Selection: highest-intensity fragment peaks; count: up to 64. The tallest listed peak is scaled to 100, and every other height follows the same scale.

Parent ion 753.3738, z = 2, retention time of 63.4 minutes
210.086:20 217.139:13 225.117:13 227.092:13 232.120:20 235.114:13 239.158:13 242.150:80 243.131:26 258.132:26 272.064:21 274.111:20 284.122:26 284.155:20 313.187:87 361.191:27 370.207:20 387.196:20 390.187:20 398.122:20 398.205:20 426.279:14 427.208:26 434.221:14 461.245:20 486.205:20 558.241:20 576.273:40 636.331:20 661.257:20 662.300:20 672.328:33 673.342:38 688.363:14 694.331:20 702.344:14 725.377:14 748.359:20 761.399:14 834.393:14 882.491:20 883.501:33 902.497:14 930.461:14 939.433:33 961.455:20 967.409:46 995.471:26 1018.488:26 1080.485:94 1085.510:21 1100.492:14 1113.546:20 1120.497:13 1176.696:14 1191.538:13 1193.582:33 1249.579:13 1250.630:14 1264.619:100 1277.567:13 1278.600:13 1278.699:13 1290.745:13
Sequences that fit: {"LQALLDFEDAGGEK": "good, 90%"}
Modified residues: none | Calculated monoisotopic mass: 1504.7409 Da | Precursor mass error: -5.2 ppm | Intensity explained: 34% | Backbone bonds with an ion: 6 of 13 | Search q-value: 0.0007 | Observed mass: 1504.733 Da | Stretches of unproven order: L1-Q2, D6-E8, A10-K14
Annotated peaks: 461.245 y5, 576.273 y6, 967.409 y9, 1080.485 y10, 1193.582 y11, 1264.619 y12, 242.150 b2, 313.187 b3, 426.279 b4, 558.241 y6-H2O

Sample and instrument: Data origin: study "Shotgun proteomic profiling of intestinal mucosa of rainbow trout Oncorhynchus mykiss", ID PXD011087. The biological source of the sample is Oncorhynchus mykiss. Sample details: material: posterior intestinal mucosa; treatment: Yersinia ruckeri biotype 1 (CSF007-82) bath exposure; time: 3 days post exposure; extract: FASP tryptic digest. Cleaved with trypsin. The spectra were recorded on TripleTOF 5600.